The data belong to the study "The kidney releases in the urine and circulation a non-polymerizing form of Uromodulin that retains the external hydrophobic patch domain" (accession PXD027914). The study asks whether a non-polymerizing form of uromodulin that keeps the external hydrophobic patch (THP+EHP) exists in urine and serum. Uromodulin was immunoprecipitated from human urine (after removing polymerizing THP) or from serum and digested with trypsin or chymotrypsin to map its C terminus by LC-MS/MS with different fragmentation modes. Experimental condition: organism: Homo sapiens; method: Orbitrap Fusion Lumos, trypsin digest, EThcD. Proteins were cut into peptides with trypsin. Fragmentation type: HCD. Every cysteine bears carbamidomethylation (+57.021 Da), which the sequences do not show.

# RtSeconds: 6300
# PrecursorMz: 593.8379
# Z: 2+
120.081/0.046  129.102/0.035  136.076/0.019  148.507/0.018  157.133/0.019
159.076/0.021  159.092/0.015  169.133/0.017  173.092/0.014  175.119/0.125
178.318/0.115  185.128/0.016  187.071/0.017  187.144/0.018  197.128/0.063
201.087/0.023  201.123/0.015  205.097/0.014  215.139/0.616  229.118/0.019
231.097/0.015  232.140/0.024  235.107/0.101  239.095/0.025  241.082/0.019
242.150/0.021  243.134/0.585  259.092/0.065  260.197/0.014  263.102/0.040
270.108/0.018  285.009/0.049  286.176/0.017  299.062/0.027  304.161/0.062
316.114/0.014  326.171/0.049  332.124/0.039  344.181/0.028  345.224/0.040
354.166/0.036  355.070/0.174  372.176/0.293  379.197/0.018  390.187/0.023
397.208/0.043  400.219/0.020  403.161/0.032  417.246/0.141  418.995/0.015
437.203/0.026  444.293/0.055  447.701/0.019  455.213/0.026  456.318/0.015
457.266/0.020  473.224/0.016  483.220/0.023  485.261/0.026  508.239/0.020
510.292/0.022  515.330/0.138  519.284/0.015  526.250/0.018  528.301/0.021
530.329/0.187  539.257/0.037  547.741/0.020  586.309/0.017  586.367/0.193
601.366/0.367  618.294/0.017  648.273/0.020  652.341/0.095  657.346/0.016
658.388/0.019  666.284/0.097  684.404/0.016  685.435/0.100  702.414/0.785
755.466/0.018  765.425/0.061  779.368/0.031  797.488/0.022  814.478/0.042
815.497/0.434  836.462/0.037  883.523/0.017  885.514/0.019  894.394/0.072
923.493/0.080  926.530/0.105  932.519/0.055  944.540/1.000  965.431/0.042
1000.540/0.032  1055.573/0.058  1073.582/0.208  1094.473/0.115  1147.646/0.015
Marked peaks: 175.12: y1 +R, 304.16: y2 +E, 417.25: y3 +L, 530.33: y4 +L, 601.37: y5 +A, 702.41: y6 +T, 815.50: y7 +L, 944.54: y8 +E, 1073.58: y9 +E, 243.13: b2 +LE, 372.18: b3 +E, 485.26: b4 +L, 586.31: b5 +T, 657.35: b6 +A, 400.22: y3-NH3, 684.40: y6-H2O, 797.49: y7-H2O, 926.53: y8-H2O, 1055.57: y9-H2O, 354.17: b3-H2O, 215.14: a2, 344.18: a3, 457.27: a4, 157.13: internal AL-CO, 173.09: internal TA, 185.13: internal AL, 231.10: internal EE-CO, 241.08: internal EE-H2O, 259.09: internal EE, 286.18: internal LTA, 473.22: internal EELT
Peptide candidates: {"LEELTALLER": 0.99}
Molecular formula: C52H91N13O18
Precursor mass error: +0.6 ppm
Explained intensity: 65%
Bond coverage: 9 of 9
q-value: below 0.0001
Stretches of unproven order: none